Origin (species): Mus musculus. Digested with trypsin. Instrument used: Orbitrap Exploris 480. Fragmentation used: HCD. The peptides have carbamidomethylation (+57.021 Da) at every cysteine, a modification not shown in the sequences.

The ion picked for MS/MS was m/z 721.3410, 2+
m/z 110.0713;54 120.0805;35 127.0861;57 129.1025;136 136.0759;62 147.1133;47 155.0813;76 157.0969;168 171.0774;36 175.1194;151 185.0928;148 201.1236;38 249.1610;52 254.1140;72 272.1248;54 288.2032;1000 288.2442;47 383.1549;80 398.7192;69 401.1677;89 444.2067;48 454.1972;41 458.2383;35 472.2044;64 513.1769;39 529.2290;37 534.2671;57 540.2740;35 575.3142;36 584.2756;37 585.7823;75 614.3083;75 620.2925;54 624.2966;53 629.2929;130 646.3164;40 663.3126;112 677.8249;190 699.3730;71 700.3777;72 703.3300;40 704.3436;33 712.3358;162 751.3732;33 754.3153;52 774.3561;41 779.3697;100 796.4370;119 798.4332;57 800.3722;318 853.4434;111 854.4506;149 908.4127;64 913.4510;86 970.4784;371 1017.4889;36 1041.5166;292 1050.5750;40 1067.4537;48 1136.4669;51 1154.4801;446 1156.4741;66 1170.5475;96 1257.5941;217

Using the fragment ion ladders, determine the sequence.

Neutral mass 1440.667 Da (precursor m/z 721.3410, 2+).

The y series is read from the C-terminus and starts from water plus a proton (19.018):
y1 175.1194: +156.1016 = R
y2 288.2032: +113.0838 = L/I
y4 534.2671: +246.0639 = a mass that would fit D + M
y5 663.3126: +129.0455 = E
y6 800.3722: +137.0596 = H
y7 913.4510: +113.0788 = L/I
y8 970.4784: +57.0274 = G
y9 1041.5166: +71.0382 = A
y11 1257.5941: +216.0775 = a mass that would fit D + T, or E + S
Step from the final y ion to the whole peptide (MH+): 184.08 = a mass that would fit P + S

The b-ion series, read from the N-terminus, with a start of 1.007 (one proton):
b2 185.0928: +184.0855 = a mass that would fit P + S
b3 272.1248: +87.0320 = S
b4 401.1677: +129.0429 = E
b5 472.2044: +71.0367 = A
b6 529.2290: +57.0246 = G
b8 779.3697: +250.1407 = a mass that would fit H + L/I
b9 908.4127: +129.0430 = E
b11 1154.4801: +246.0674 = a mass that would fit D + M
The whole peptide (MH+ - H2O) lies 269.18 above the last b ion, matching a mass that would fit L/I + R

These steps get as far as <184.0855>SEAGLHE<246.0674>LR, leaving the gaps open. Any L could be I.

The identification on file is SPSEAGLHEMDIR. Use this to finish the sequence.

Gap 184.0855 -> SP (184.085)
Gap 246.0674 -> MD (246.067)
Total: 1440.667 Da calculated, 1440.667 Da from the precursor.

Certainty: very high, 99%
Fragment assignments: y1 = 175.12 | y2 = 288.20 | y4 = 534.27 | y5 = 663.31 | y6 = 800.37 | y7 = 913.45 | y8 = 970.48 | y9 = 1041.52 | y10^2 = 585.78 | y11 = 1257.59 | y11^2 = 629.29 | y12^2 = 677.82 | b2 = 185.09 | b3 = 272.12 | b4 = 401.17 | b5 = 472.20 | b6 = 529.23 | b8 = 779.37 | b9 = 908.41 | b11 = 1154.48 | y11-H2O^2 = 620.29 | b3-H2O = 254.11 | b4-H2O = 383.15 | b5-H2O = 454.20 | b7-H2O = 624.30 | b11-H2O = 1136.47 | a2 = 157.10 | a5 = 444.21 | a8 = 751.37 | parent-H2O^2 = 712.34 | int HEMD = 513.18 | H immonium = 110.07